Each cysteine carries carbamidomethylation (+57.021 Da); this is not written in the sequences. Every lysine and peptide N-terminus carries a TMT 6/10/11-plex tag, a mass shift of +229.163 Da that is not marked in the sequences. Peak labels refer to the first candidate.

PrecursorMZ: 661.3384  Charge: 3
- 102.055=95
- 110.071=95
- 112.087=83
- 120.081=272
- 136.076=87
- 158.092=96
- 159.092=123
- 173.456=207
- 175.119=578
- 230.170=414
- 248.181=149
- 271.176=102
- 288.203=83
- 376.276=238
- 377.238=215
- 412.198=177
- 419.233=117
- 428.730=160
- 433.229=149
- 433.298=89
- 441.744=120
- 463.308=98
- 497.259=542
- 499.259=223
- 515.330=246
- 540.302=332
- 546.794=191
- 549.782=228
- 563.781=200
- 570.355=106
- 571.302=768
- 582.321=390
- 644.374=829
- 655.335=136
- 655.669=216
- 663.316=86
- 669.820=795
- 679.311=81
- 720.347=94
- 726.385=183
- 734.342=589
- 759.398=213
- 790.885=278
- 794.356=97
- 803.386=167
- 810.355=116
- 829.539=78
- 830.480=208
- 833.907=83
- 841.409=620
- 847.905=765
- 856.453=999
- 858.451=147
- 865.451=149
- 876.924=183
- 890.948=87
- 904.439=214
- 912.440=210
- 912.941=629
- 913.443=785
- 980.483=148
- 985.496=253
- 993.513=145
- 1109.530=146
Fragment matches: 175.12 (y(1)), 288.20 (y(2)), 515.33 (y(4)), 644.37 (y(5)), 759.40 (y(6)), 856.45 (y(7)), 428.73 (y(7)^2), 985.50 (y(8)), 571.30 (y(9)^2), 803.39 (y(12)^2), 377.24 (b(1)), 540.30 (b(2)), 726.39 (b(3)), 841.41 (b(4)), 499.26 (b(5)^2), 563.78 (b(6)^2), 669.82 (b(8)^2), 734.34 (b(9)^2), 790.89 (b(10)^2), 847.91 (b(11)^2), 904.44 (b(12)^2), 158.09 (y(1)-NH3), 271.18 (y(2)-NH3), 980.48 (b(5)-NH3), 1109.53 (b(6)-NH3), 655.34 (precursor-H2O^3), 102.06 (E immonium), 112.09 (R-NH3 immonium), 120.08 (F immonium), 136.08 (Y immonium), 159.09 (W immonium), 230.17 (intact tag), 655.67 (precursor-H2O^3 iso1)
Leading candidate: FYWDREPDELNIR
Match probability: 99%
Modified residues: only the fixed ones
Monoisotopic mass: 1980.9897 Da
Mass error: +1.9 ppm
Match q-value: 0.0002
Source protein: Dynein axonemal heavy chain 10 (DNAH10, Q8IVF4)
Residues: 1774-1786
Species: Homo sapiens
Neutral mass: 1980.993 Da
Stretches of unproven order: none

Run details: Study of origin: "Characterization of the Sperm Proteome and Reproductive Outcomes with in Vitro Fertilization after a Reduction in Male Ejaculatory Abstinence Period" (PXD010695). The sample originates from Homo sapiens. Recorded for this sample: material: sperm from semen; clinical group: normal. The digestion used trypsin. Fragmentation by HCD; spectra measured on Orbitrap Fusion.